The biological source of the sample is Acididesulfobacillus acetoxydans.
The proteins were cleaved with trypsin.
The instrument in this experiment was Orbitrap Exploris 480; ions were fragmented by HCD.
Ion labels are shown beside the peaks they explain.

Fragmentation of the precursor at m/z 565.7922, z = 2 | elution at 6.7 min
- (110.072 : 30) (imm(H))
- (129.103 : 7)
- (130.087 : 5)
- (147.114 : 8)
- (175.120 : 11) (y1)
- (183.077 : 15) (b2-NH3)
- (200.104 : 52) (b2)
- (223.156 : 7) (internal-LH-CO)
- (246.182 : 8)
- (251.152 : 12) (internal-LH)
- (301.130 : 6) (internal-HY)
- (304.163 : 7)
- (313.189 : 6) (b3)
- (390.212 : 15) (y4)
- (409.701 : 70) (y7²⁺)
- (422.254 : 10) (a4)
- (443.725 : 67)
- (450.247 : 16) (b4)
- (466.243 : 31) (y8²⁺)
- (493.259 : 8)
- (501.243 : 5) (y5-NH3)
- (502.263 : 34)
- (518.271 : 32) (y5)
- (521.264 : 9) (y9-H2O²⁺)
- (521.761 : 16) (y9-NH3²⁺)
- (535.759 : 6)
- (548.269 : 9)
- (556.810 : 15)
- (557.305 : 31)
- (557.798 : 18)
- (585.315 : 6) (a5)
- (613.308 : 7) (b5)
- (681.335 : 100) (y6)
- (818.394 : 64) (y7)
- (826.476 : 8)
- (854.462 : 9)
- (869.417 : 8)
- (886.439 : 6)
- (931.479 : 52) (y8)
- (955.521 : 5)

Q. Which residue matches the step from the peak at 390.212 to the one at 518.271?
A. It works out to 128.059, which fits glutamine (Q) (residue mass 128.059).

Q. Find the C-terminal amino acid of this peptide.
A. Arginine (R).

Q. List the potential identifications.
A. {"AQLHYQGTGR": "99%"}

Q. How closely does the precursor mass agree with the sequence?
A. The calculated m/z comes out at 565.7887, for an error of +6.2 ppm.

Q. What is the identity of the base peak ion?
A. The peak at m/z 681.335 is the ion y6, which here means the last 6 residues (YQGTGR), charge 1+.

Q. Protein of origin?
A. Small ribosomal subunit protein uS9 (rpsI, A0A8S0W201), residues 3 to 12.

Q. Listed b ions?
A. b2, b3, b4 and b5.